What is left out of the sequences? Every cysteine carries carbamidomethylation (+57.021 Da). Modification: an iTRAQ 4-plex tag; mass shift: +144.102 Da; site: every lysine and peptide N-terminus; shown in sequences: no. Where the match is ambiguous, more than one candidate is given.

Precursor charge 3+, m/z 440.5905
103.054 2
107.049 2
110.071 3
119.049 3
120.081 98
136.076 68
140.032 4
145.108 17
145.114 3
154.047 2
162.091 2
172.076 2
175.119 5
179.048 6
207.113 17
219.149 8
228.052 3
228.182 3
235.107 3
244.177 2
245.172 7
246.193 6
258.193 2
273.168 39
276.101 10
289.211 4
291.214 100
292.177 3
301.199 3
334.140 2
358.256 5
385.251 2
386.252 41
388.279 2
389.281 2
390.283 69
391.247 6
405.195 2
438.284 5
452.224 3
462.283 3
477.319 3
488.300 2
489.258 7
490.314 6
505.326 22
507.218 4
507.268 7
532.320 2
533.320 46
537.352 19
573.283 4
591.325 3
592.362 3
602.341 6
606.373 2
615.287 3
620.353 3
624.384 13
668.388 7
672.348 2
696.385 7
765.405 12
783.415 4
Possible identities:
* QLFYSFVK | 99%
Modified residues: only the fixed ones | Elemental formula: C60[13C]6H98N12[15N]2O14 | Theoretical neutral mass: 1318.7529 Da | Mass error: -2.4 ppm | Backbone bonds with an ion: 7 of 7 | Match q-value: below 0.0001 | Precursor neutral mass: 1318.750 Da | Residues whose order the peaks leave open: none
Peak annotations:
103.054 2 n/a
107.049 2 n/a
110.071 3 n/a
119.049 3 n/a
120.081 98 immonium F
136.076 68 immonium Y
140.032 4 n/a
145.108 17 tag ion
145.114 3 n/a
154.047 2 n/a
162.091 2 n/a
172.076 2 n/a
175.119 5 n/a
179.048 6 n/a
207.113 17 internal SF-CO
219.149 8 n/a
228.052 3 n/a
228.182 3 n/a
235.107 3 internal SF
244.177 2 n/a
245.172 7 a1+
246.193 6 n/a
258.193 2 n/a
273.168 39 b1+
276.101 10 n/a
289.211 4 n/a
291.214 100 y1+
292.177 3 n/a
301.199 3 n/a
334.140 2 n/a
358.256 5 a2+
385.251 2 n/a
386.252 41 b2+
388.279 2 n/a
389.281 2 n/a
390.283 69 y2+
391.247 6 n/a
405.195 2 n/a
438.284 5 n/a
452.224 3 n/a
462.283 3 n/a
477.319 3 n/a
488.300 2 n/a
489.258 7 n/a
490.314 6 n/a
505.326 22 a3+
507.218 4 n/a
507.268 7 n/a
532.320 2 n/a
533.320 46 b3+
537.352 19 y3+
573.283 4 n/a
591.325 3 n/a
592.362 3 n/a
602.341 6 n/a
606.373 2 y4-H2O+
615.287 3 n/a
620.353 3 n/a
624.384 13 y4+
668.388 7 a4+
672.348 2 n/a
696.385 7 b4+
765.405 12 b5-H2O+
783.415 4 b5+

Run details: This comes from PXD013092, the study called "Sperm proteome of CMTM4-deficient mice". Taxon: Mus musculus. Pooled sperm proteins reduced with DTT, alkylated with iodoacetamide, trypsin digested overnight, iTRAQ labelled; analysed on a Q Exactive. Proteins were cut into peptides with trypsin. Acquisition instrument: Q Exactive.